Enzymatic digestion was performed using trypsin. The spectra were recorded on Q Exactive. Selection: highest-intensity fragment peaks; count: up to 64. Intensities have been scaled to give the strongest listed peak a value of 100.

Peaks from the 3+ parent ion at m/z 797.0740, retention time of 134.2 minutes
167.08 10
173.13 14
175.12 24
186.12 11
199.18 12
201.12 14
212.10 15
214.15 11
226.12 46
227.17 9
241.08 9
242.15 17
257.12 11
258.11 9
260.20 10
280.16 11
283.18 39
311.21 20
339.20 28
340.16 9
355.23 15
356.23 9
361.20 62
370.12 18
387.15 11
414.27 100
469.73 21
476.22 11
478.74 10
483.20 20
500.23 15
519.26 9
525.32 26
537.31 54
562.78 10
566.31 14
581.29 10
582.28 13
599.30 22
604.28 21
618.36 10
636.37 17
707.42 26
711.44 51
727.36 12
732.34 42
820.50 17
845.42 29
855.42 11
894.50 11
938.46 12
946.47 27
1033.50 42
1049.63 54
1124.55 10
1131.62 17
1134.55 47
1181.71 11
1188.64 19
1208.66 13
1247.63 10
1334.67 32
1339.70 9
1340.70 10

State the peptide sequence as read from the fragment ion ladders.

The uncharged mass of the precursor at m/z 797.0740 (3+) is 2388.200 Da.

For the y series, read from the C-terminus and start from water plus a proton (19.018):
y1 175.12: +156.10 = R
y2 361.20: +186.08 = W
y3 476.22: +115.02 = D
y4 604.28: +128.06 = Q
y5 732.34: +128.06 = Q
y6 845.42: +113.08 = L/I
y7 946.47: +101.05 = T
y8 1033.50: +87.03 = S
y9 1134.55: +101.05 = T
y10 1247.63: +113.08 = L/I
y11 1334.67: +87.04 = S
Final y -> MH+: 1054.54 = an unread stretch

Start at 1.007 (a proton) and follow the b series from the N-terminus:
b2 258.11: +257.10 = possibly A + W, or E + Q (order not shown)
b3 387.15: +129.04 = E
b4 500.23: +113.08 = L/I
b5 599.30: +99.07 = V
b6 727.36: +128.06 = Q
b7 855.42: +128.06 = Q

Joining the ladders at b 855.42 and y 1334.67: 200.12 = possibly L/I + S, or T + V (order not shown)

Putting the steps together: [gap 257.10]ELVQQ[gap 200.12]SLTSTLQQDWR. This is not a full sequence. L stands for leucine or isoleucine, which have the same mass.

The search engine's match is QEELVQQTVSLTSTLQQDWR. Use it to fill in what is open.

QE accounts for the 257.10 gap (calc. 257.101).
TV accounts for the 200.12 gap (calc. 200.116).
Total: 2388.192 Da calculated, 2388.200 Da from the precursor.

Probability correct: 0.99
Fragment assignments:
y1: 175.12
b2-NH3: 241.08
b2: 258.11
y2: 361.20
b3-NH3: 370.12
b3: 387.15
y3: 476.22
b4-NH3: 483.20
b4: 500.23
b5-H2O: 581.29
b5-NH3: 582.28
b5: 599.30
y4: 604.28
b6: 727.36
y5: 732.34
y6: 845.42
b7: 855.42
b8-H2O: 938.46
y7: 946.47
y8: 1033.50
b10-H2O: 1124.55
y9: 1134.55
y10: 1247.63
y11: 1334.67
Further peaks fit a co-eluting peptide: QILLGPNTGLSGGMPGALPSLPGKI, charge 3, m/z 796.78; its peaks: b2 242.15, y2 260.20, b3 355.23, y4 414.27, y7 711.44, b9 894.50, y11 1049.63, b13 1208.66, b14 1339.70